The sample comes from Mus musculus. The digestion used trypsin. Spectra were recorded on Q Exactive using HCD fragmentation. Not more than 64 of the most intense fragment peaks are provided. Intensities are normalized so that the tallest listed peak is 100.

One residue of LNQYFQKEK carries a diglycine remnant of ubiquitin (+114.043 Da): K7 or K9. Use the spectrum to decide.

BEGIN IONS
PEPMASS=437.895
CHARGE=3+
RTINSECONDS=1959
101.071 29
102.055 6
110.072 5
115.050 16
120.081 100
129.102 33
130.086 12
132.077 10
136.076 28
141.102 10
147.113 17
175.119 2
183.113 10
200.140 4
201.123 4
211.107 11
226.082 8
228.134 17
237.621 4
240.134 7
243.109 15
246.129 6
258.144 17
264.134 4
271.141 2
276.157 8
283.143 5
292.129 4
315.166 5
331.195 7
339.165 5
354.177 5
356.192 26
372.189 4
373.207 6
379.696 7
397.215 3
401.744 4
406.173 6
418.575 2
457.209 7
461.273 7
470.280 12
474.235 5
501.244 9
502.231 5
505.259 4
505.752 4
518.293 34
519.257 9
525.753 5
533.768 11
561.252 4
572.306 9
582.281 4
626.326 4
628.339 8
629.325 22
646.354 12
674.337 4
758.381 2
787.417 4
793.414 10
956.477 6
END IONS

Supporting ion data: y_1 at 147.113 and y_2 at 276.157. Fit: K7, not K9. The site is K7, and the peptide is written LNQYFQK[GG]EK.

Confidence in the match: high
Labelled peaks:
101.071 Imm-Q
102.055 Imm-E
120.081 Imm-F
129.102 y_1-18
130.086 y_1-17
136.076 Imm-Y
147.113 y_1
200.140 a_2
211.107 b_2-17
228.134 b_2
243.109 NQ internal
258.144 y_2-18
264.134 QY-28 internal
276.157 y_2
292.129 QY internal
315.166 y_4-17(2+)
339.165 b_3-17
354.177 K[GG]E-18 internal
356.192 b_3
372.189 K[GG]E internal
397.215 y_5(2+)
406.173 NQY internal
501.244 b_4-18
502.231 b_4-17
518.293 y_3
519.257 b_4
533.768 y_7-18(2+)
628.339 y_4-18
629.325 y_4-17
646.354 y_4
793.414 y_5
956.477 y_6